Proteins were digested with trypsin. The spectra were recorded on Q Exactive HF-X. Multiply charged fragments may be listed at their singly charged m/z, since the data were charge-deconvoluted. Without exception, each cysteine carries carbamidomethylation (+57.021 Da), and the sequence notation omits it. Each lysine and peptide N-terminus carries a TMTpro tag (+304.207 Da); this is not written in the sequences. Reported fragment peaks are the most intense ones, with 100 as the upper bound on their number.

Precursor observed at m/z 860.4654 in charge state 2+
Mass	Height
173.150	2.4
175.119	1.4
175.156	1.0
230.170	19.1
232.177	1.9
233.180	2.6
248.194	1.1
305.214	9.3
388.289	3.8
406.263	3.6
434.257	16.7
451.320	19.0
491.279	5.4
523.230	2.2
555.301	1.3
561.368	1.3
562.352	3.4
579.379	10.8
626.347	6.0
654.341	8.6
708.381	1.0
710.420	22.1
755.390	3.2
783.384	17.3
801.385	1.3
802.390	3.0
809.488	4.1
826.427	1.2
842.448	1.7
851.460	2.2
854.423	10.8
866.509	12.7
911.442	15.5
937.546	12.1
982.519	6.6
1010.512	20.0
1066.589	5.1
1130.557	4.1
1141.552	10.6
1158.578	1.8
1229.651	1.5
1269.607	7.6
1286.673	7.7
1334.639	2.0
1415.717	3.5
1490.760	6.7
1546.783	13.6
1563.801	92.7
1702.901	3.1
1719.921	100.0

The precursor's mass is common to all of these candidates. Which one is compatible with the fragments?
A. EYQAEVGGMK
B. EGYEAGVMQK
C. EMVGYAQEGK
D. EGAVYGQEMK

Option B, EGYEAGVMQK.

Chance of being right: 0.99
Identified fragments: 305.214 -> intact tag, 406.263 -> a1, 434.257 -> b1, 451.320 -> y1, 491.279 -> b2, 561.368 -> y2-H2O, 562.352 -> y2-NH3, 579.379 -> y2, 626.347 -> a3, 654.341 -> b3, 710.420 -> y3, 755.390 -> a4, 783.384 -> b4, 809.488 -> y4, 826.427 -> a5, 851.460 -> precursor-H2O^2, 854.423 -> b5, 866.509 -> y5, 911.442 -> b6, 937.546 -> y6, 982.519 -> a7, 1010.512 -> b7, 1066.589 -> y7, 1141.552 -> b8, 1229.651 -> y8, 1269.607 -> b9, 1286.673 -> y9, 1719.921 -> precursor